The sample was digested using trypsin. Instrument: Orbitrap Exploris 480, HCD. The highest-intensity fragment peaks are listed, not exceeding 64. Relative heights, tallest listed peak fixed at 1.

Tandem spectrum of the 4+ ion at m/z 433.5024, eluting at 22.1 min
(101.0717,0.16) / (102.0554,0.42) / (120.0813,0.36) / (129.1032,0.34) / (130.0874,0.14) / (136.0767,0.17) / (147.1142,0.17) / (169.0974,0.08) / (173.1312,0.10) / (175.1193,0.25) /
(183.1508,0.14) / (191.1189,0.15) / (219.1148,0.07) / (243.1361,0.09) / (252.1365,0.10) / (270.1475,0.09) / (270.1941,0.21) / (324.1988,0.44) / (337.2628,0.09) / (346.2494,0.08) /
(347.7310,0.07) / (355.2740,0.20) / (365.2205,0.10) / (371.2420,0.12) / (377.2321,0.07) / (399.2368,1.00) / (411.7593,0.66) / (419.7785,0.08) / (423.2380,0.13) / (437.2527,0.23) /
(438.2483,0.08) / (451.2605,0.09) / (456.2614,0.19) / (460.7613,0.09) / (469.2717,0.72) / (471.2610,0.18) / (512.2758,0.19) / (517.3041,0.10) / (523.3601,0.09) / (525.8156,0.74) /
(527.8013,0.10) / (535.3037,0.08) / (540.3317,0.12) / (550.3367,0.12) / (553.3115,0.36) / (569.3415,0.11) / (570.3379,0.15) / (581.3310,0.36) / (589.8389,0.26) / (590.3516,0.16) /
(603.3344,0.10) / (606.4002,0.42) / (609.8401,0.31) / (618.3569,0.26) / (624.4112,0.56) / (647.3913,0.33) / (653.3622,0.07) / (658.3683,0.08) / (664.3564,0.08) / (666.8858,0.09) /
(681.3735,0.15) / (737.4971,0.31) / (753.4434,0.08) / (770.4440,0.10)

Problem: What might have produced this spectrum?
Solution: RIEPGQLDQLLHRR, 99%

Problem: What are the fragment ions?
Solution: imm. Q = 101.0717 | imm. E = 102.0554 | y1+ = 175.1193 | b3-H2O++ = 191.1189 | internal-IE = 243.1361 | b2+ = 270.1941 | y5++ = 347.7310 | a3+ = 371.2420 | b3+ = 399.2368 | y6++ = 411.7593 | y3-NH3+ = 451.2605 | y7-NH3++ = 460.7613 | y7++ = 469.2717 | y8-NH3++ = 517.3041 | y8++ = 525.8156 | b5-H2O+ = 535.3037 | b5+ = 553.3115 | y9-NH3++ = 581.3310 | y9++ = 589.8389 | y10-NH3++ = 609.8401 | y10++ = 618.3569 | y11-NH3++ = 658.3683 | y11++ = 666.8858 | b6+ = 681.3735

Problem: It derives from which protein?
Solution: Pyruvate, phosphate dikinase (DEACI_1288, A0A8S0X7P4), residues 365 to 378.

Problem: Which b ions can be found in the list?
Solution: b2, b3, b5 and b6.